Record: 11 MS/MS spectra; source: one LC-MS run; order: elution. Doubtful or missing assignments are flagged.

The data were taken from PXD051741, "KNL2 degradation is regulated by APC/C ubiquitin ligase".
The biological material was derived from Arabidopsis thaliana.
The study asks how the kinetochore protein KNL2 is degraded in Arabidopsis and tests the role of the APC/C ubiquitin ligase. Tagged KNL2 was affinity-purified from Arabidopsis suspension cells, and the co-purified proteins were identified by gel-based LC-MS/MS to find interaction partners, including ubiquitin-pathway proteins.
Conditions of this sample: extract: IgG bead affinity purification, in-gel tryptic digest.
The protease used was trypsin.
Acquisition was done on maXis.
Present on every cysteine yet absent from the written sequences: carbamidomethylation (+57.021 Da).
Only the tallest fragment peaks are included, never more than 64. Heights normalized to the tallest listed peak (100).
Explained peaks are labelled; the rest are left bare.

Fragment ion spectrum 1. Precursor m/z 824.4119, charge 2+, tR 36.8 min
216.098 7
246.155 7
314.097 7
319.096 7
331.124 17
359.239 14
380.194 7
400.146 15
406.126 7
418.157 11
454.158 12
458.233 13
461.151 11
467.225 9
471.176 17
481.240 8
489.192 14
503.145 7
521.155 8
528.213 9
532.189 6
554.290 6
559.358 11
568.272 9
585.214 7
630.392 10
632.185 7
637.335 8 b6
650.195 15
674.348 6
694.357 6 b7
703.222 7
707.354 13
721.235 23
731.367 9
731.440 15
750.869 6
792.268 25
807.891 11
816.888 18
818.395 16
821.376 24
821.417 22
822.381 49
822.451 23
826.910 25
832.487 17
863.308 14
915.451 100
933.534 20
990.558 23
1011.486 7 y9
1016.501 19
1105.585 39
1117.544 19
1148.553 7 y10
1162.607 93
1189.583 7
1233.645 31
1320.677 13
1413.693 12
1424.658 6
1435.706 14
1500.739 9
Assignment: IGLSEHGFNTACITK
How sure: possible
Neutral mass: 1646.809 Da

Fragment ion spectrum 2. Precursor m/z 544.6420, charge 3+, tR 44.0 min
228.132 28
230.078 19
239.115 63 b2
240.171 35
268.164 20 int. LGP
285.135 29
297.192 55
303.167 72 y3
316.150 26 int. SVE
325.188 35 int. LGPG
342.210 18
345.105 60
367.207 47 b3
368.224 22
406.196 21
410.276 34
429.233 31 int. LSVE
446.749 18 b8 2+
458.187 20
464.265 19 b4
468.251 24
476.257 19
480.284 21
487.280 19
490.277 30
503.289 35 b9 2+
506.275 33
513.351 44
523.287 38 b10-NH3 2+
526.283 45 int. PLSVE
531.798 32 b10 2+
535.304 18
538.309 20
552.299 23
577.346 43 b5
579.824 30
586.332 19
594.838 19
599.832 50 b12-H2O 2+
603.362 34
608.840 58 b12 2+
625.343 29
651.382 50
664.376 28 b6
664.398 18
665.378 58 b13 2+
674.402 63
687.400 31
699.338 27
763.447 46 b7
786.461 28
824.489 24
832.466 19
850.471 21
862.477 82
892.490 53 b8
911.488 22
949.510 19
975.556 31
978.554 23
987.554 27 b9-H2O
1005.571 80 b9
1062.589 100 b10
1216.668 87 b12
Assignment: THKPLSVELGPGILGN
How sure: confident
Modified residues: none | Calculated mass: 1630.9043 Da | Explained intensity: 48% | Source protein: V-type proton ATPase catalytic subunit A (VHA-A, O23654) | Residues: 85-100 | Neutral mass: 1630.904 Da

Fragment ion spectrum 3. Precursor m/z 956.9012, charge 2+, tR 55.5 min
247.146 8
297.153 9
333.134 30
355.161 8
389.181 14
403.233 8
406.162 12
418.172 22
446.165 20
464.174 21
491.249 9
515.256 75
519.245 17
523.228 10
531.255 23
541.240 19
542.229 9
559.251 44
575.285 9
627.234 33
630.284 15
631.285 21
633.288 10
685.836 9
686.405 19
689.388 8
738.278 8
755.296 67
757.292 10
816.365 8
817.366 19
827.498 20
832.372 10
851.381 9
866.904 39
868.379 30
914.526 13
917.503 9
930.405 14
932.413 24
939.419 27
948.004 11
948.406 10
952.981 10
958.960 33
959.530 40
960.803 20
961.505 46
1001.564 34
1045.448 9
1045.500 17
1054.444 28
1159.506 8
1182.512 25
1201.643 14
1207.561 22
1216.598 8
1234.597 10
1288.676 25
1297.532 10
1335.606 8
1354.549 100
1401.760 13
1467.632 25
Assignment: not identified
Neutral mass: 1911.788 Da

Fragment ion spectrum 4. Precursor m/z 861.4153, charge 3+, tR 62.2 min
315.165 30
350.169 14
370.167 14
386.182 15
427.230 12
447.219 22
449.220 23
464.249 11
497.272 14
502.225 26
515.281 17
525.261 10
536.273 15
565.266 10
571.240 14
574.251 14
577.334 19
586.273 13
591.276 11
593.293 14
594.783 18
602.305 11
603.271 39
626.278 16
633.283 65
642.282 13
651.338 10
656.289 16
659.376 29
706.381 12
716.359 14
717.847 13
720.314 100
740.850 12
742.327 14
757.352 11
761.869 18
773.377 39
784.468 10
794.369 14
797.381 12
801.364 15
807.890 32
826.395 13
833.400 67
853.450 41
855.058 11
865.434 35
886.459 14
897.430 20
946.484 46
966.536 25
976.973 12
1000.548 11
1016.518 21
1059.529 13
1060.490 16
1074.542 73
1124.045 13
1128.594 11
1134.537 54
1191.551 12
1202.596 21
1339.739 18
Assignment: no peptide assigned
Neutral mass: 2581.224 Da

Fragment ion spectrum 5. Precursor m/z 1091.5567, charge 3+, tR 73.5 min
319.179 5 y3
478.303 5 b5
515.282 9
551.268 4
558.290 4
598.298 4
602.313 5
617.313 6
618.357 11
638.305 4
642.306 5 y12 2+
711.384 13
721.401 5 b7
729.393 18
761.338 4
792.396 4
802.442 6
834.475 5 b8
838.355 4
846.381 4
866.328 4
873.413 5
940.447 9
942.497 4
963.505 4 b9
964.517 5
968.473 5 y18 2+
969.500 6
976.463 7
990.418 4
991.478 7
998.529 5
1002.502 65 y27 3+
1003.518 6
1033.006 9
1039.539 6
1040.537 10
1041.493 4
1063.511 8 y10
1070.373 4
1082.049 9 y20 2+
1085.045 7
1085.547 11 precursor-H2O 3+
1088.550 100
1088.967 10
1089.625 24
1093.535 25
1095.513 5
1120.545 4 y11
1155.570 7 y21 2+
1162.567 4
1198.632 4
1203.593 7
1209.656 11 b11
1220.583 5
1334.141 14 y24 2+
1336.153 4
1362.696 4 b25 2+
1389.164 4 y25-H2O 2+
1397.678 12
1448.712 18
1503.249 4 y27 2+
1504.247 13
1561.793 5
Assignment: (+26.02)-AGLPLQDLEFVQFHPTGIYGAGCLITEGSR
How sure: unlikely
Neutral mass: 3271.648 Da

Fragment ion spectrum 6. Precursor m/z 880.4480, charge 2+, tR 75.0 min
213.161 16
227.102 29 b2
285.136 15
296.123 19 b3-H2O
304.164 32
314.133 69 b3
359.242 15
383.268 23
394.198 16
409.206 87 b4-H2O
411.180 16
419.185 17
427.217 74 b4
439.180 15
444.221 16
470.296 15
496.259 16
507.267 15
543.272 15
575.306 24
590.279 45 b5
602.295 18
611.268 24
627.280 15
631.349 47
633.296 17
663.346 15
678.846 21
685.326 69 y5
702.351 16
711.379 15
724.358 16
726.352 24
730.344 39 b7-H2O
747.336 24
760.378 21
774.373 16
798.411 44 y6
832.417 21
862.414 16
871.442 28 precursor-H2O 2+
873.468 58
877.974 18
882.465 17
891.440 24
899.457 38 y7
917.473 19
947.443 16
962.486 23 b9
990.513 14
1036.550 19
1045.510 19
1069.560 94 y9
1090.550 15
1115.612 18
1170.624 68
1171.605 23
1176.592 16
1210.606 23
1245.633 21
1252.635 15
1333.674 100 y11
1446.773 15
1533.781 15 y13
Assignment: (+26.02)-EASIYTGITIAEYFR
How sure: probable
Modified residues: an acetaldehyde adduct on the N-terminus | Calculated mass: 1758.8829 Da | Explained intensity: 43% | Neutral mass: 1758.881 Da

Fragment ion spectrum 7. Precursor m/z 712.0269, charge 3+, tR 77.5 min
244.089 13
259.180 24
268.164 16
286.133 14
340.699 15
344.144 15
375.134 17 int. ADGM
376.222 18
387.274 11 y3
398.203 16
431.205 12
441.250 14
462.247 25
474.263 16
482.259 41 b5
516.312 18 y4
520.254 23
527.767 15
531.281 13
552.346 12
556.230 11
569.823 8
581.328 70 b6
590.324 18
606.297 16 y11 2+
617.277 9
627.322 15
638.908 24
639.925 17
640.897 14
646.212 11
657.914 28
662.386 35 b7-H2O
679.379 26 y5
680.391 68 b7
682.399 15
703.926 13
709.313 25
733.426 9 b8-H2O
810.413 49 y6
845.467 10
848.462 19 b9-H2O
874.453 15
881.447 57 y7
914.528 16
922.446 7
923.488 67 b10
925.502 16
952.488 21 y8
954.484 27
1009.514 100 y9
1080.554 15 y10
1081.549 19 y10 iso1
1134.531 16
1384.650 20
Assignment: (+42.01)-VSGPVVVADGMAGAAMYELVR
How sure: probable
Modified residues: acetylation on the N-terminus | Calculated mass: 2133.0598 Da | Explained intensity: 52% | Source protein: V-type proton ATPase catalytic subunit A (VHA-A, O23654) | Residues: 27-47 | Neutral mass: 2133.059 Da

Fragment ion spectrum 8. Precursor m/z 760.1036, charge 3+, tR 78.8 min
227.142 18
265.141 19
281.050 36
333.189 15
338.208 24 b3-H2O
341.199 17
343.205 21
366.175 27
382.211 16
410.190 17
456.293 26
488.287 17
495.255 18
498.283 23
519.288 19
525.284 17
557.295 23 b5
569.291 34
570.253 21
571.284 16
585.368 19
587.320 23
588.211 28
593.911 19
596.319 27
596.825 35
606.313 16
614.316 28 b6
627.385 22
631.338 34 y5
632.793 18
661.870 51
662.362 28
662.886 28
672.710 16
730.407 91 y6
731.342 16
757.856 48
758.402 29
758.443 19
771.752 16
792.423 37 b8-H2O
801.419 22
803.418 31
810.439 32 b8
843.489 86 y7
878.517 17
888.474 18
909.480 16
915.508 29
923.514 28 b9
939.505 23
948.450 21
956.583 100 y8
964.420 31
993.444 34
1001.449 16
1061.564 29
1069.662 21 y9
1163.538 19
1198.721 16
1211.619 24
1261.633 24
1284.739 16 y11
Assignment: Q(+0.98)LINSGPVIASQLLLVDEVIR
How sure: possible
Other contenders: QLIN(+0.98)SGPVIASQLLLVDEVIR, possible
Neutral mass: 2277.289 Da

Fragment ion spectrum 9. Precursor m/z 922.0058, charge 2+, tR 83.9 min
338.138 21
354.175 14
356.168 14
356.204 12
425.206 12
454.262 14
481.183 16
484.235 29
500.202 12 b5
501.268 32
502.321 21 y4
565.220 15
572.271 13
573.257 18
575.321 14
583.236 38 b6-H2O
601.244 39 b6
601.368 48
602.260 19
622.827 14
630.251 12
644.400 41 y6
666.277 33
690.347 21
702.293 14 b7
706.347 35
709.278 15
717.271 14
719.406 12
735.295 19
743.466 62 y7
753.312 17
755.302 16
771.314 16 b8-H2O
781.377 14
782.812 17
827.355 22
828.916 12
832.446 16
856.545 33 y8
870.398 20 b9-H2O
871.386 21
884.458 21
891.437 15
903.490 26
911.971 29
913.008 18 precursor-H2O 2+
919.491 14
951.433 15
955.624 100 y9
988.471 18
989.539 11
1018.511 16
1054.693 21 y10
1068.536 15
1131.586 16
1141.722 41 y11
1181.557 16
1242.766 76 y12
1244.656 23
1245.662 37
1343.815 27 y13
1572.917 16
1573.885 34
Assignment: (+42.01)-EVGDGTTSVVIVAAELLK
How sure: probable
Modified residues: acetylation on the N-terminus | Calculated mass: 1841.9986 Da | Explained intensity: 39% | Neutral mass: 1841.997 Da

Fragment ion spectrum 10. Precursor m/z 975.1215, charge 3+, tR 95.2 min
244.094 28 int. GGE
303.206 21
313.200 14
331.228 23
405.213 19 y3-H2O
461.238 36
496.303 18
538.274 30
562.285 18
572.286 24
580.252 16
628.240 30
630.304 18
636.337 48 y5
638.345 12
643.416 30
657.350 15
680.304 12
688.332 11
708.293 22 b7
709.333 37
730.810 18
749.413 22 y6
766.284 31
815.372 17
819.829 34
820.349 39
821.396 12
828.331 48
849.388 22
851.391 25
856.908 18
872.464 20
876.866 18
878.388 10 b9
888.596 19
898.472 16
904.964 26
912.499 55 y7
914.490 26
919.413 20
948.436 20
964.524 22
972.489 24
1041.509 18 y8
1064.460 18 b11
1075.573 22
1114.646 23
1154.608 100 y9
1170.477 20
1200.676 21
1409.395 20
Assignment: ATN(+0.98)GDTFLGGEDFDNTLLEYLVNEFK
How sure: likely
Neutral mass: 2922.343 Da

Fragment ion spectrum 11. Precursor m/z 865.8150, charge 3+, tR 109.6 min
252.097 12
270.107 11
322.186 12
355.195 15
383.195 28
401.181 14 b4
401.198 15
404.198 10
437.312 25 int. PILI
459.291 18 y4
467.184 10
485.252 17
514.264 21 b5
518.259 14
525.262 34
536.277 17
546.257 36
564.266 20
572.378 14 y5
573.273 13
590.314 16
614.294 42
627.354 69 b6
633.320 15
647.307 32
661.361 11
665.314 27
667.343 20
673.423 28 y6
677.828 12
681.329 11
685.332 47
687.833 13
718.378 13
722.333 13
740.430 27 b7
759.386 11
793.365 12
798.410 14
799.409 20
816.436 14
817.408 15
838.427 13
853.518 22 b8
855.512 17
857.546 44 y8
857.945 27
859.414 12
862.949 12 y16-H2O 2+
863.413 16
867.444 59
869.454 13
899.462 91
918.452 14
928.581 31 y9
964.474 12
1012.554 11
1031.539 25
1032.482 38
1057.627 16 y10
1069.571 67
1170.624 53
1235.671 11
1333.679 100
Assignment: (+26.02)-GGYPILIIAEDIEQEALATLVVNK
How sure: possible
Neutral mass: 2594.423 Da